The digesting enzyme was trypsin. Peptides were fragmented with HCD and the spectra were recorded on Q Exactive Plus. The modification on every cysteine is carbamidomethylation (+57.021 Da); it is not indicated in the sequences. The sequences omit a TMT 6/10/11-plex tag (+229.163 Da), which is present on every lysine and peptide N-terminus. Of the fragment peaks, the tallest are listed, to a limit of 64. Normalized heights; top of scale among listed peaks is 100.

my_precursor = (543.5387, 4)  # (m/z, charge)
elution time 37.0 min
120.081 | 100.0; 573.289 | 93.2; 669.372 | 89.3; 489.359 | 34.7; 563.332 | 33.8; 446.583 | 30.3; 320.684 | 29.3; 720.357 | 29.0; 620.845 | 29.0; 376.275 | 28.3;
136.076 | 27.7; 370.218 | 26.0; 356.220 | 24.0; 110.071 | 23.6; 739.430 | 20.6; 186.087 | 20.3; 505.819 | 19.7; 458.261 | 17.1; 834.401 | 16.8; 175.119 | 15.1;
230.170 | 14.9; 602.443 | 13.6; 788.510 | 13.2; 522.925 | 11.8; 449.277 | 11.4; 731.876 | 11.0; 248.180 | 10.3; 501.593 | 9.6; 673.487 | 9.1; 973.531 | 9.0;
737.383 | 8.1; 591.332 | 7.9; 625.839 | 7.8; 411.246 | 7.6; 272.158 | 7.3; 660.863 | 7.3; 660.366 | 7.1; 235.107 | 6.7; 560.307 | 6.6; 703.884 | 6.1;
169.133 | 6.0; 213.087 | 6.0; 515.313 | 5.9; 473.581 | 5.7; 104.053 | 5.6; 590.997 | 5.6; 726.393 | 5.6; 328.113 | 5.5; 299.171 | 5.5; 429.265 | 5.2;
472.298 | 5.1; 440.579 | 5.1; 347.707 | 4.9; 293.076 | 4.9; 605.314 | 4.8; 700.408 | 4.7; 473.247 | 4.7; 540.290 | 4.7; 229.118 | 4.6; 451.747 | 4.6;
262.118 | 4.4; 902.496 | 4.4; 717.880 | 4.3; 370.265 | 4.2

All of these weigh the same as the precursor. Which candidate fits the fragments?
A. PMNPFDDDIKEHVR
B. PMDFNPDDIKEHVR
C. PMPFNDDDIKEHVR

B (PMDFNPDDIKEHVR).

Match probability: 99%
Labelled peaks:
m/z 104.05: M immonium
m/z 110.07: H immonium
m/z 120.08: F immonium
m/z 175.12: y1
m/z 213.09: internal PD
m/z 229.12: internal DI
m/z 230.17: tag ion
m/z 262.12: internal FN
m/z 328.11: internal PDD
m/z 411.25: y3
m/z 446.58: y9+++
m/z 449.28: y5++
m/z 458.26: b2
m/z 505.82: y6++
m/z 540.29: y4
m/z 563.33: y7++
m/z 573.29: b3
m/z 620.85: y8++
m/z 660.37: y9-H2O++
m/z 660.86: y9-NH3++
m/z 669.37: y9++
m/z 717.88: y10-NH3++
m/z 720.36: b4
m/z 726.39: y10++
m/z 834.40: b5